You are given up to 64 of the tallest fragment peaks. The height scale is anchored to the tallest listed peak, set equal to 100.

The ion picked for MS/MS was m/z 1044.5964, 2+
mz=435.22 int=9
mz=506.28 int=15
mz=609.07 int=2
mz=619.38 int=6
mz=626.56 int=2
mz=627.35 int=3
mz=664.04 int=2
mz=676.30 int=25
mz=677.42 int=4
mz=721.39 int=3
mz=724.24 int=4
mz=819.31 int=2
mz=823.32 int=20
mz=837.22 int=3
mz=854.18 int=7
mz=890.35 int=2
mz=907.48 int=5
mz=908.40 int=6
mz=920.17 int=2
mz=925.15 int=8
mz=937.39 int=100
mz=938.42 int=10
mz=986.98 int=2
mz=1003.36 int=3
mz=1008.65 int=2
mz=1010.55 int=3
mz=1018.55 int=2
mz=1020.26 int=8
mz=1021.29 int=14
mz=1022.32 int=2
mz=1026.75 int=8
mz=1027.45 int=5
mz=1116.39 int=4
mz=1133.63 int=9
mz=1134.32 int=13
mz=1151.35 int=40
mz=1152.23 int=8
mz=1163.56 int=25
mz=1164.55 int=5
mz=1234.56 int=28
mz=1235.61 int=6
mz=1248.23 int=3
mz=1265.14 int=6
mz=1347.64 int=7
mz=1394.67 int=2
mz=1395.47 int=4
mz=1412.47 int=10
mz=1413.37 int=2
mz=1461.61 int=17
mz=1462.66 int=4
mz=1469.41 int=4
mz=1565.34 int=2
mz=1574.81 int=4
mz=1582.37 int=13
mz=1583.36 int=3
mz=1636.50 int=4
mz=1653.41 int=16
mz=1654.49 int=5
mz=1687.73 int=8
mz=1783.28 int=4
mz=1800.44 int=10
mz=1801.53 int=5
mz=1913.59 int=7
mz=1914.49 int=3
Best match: DEGVLLNLALINFGLAFLR
Estimated confidence: secure
PTMs: none; Molecular formula: C98H158N24O26; Calculated monoisotopic mass: 2087.1779 Da; Precursor neutral mass: 2087.178 Da; Residues the ladder does not order: D1-V4, F17-R19
Ions assigned:
937.39  y8
1151.35  b11
1234.56  y11
676.30  y6
1163.56  y10
823.32  y7
1461.61  y13
506.28  y4
1021.29  b10-NH3
1134.32  b11-NH3
1412.47  b13
938.42  y8 iso1
435.22  y3
1133.63  b11-H2O
925.15  b9
1020.26  b10-H2O
1687.73  y15
1152.23  b11 iso1
854.18  b8
1347.64  y12
908.40  b9-NH3
1235.61  y11 iso1
619.38  y5
907.48  b9-H2O
1164.55  y10 iso1
724.24  b7-NH3
1574.81  y14
1395.47  b13-NH3
677.42  y6 iso1
1462.66  y13 iso1
837.22  b8-NH3
1010.55  a10
627.35  b6
1022.32  b10-NH3 iso1
1413.37  b13 iso1
1394.67  b13-H2O
609.07  b6-H2O

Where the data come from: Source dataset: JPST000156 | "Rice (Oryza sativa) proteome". The sample comes from Oryza sativa. Recorded for this sample: material: undifferentiated cultured cells; extract: tryptic digest. The peptides come from proteins digested with trypsin. Data acquired on LTQ Orbitrap. The fragment scans are low resolution (about ±0.5 m/z).